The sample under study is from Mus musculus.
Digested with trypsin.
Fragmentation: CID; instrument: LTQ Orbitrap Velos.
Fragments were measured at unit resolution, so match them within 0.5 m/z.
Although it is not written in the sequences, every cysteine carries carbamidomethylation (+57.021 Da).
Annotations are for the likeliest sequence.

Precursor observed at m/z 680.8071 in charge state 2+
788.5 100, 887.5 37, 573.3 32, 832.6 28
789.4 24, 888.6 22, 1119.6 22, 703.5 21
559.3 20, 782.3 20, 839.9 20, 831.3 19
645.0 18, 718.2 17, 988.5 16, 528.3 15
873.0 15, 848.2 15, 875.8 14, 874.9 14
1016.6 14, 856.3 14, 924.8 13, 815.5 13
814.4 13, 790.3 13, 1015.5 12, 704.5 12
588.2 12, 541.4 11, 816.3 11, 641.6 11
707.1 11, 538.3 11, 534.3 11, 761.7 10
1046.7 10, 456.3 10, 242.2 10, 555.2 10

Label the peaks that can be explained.
m/z 242.2: y2
m/z 559.3: y4
m/z 788.5: y6
m/z 887.5: y7
m/z 1015.5: y8
m/z 573.3: b5
m/z 988.5: b8
m/z 1119.6: b9
m/z 541.4: y4-H2O
m/z 456.3: b4-H2O
m/z 555.2: b5-H2O
m/z 789.4: y6 isotope
m/z 888.6: y7 isotope

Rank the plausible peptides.
DTEQVDNWMSK(+8)
How sure: very strong
Other candidates: -

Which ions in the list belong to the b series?
b5, b8 and b9.

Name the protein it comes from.
Spectrin alpha chain, non-erythrocytic 1 (Sptan1, P16546), residues 475 to 485.